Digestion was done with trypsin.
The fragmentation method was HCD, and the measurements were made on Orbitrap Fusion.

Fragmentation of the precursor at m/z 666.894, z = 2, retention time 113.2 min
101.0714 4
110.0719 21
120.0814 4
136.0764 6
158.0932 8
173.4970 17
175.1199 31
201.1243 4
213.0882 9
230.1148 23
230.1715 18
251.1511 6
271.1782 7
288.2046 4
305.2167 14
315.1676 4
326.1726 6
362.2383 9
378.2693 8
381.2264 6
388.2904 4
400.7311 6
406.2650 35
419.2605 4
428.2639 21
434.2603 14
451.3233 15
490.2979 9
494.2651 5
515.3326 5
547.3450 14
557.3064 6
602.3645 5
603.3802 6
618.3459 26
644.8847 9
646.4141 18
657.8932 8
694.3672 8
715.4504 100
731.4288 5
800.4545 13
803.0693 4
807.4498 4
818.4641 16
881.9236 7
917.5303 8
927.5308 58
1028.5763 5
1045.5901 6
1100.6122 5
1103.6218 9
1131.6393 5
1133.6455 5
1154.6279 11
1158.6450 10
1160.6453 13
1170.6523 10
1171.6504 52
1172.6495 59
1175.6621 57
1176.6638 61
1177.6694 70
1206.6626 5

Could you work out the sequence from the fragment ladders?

Neutral mass 1331.773 Da (precursor m/z 666.894, 2+).

In the y series, reading runs from the C-terminus and begins at water plus a proton (19.018):
y1 175.1199: +156.1021 = R
y2 288.2046: +113.0847 = L/I
y4 515.3326: +227.1280 = tentatively A + R, or L/I + N, or Q + V, order unknown
y5 602.3645: +87.0319 = S
y6 715.4504: +113.0859 = L/I
y8 927.5308: +212.0804 = tentatively D + P, order unknown
Subtracting the last y ion from MH+: 405.25 = T with the terminal +304.21

b series, read from the N-terminus, beginning at a proton (1.007):
b1 406.2650: +405.2577 = T with the terminal +304.21
b3 618.3459: +212.0809 = tentatively D + P, order unknown
b4 731.4288: +113.0829 = L/I
b5 818.4641: +87.0353 = S
b6 917.5303: +99.0662 = V
b7 1045.5901: +128.0598 = Q
MH+ minus water minus the last b ion: 269.18 = tentatively L/I + R, order unknown

These singly charged ions give only part of the sequence: [+304.2071]-T(212.0809 Da)LSVQLR. I and L are not distinguished.

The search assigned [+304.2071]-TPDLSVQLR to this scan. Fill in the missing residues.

- PD: calculated 212.080, observed 212.0809
The peptide's calculated mass is 1331.773 Da.

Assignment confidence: confident
Annotated peaks: imm Q = 101.0714 | y1-NH3 = 158.0932 | y1 = 175.1199 | y2-NH3 = 271.1782 | y2 = 288.2046 | tag ion = 305.2167 | internal SVQ = 315.1676 | internal PDL = 326.1726 | a1 = 378.2693 | b1 = 406.2650 | y4 = 515.3326 | y5 = 602.3645 | b3 = 618.3459 | p-H2O^2 = 657.8932 | y6 = 715.4504 | b4 = 731.4288 | b5-H2O = 800.4545 | b5 = 818.4641 | b6 = 917.5303 | y8 = 927.5308 | b7 = 1045.5901